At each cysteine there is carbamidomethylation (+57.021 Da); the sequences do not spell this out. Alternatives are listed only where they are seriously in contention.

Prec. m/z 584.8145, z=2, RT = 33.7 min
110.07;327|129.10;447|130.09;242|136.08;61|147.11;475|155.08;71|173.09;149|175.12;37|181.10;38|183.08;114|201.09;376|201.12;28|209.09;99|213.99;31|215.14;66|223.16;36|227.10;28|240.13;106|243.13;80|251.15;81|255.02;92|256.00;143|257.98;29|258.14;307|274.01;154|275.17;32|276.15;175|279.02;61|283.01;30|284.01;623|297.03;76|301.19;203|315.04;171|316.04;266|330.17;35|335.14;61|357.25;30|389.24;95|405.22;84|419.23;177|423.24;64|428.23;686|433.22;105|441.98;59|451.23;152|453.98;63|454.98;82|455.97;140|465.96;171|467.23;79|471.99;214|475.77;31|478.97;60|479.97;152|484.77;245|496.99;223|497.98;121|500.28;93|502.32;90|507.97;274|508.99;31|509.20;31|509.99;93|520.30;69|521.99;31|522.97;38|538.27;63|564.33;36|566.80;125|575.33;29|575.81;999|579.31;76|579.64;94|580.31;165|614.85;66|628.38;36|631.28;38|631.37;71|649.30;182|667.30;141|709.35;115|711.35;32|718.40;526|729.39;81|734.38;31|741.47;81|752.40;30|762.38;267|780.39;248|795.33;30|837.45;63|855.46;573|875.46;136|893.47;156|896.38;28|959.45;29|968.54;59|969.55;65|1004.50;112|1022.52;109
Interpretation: EAIHSQ(deam)LLEK
Estimated confidence: almost certain, 99%
Alternative assignments: none
PTMs: deamidation on Q6; Calculated mass: 1167.6136 Da; From protein: Prefoldin subunit 1 (PFDN1, O60925); Taxon: Homo sapiens; Precursor neutral mass: 1167.614 Da
Explained peaks:
| m/z | ion |
|---|---|
| 110.07 | H immonium |
| 129.10 | y1-18 |
| 130.09 | y1-17 |
| 147.11 | y1 |
| 173.09 | a2 |
| 183.08 | b2-18 |
| 201.09 | b2 |
| 215.14 | internal Q(deam)L-28 |
| 223.16 | internal IH-28 |
| 243.13 | internal Q(deam)L |
| 251.15 | internal IH |
| 258.14 | y2-18 |
| 276.15 | y2 |
| 330.17 | internal SQ(deam)L |
| 389.24 | y3 |
| 419.23 | y7-18^2 |
| 423.24 | a4 |
| 428.23 | y7^2 |
| 433.22 | b4-18 |
| 451.23 | b4 |
| 467.23 | internal IHSQ(deam) |
| 475.77 | y8-18^2 |
| 484.77 | y8^2 |
| 502.32 | y4 |
| 520.30 | y9^2 |
| 538.27 | b5 |
| 575.81 | precursor-18^2 |
| 631.37 | y5 |
| 649.30 | b6-18 |
| 667.30 | b6 |
| 718.40 | y6 |
| 752.40 | a7 |
| 762.38 | b7-18 |
| 780.39 | b7 |
| 837.45 | y7-18 |
| 855.46 | y7 |
| 875.46 | b8-18 |
| 893.47 | b8 |
| 968.54 | y8 |
| 969.55 | y8 isotope |
| 1004.50 | b9-18 |
| 1022.52 | b9 |

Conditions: Sample species: Homo sapiens. Proteins were proteolysed with trypsin. Peptides were fragmented with HCD.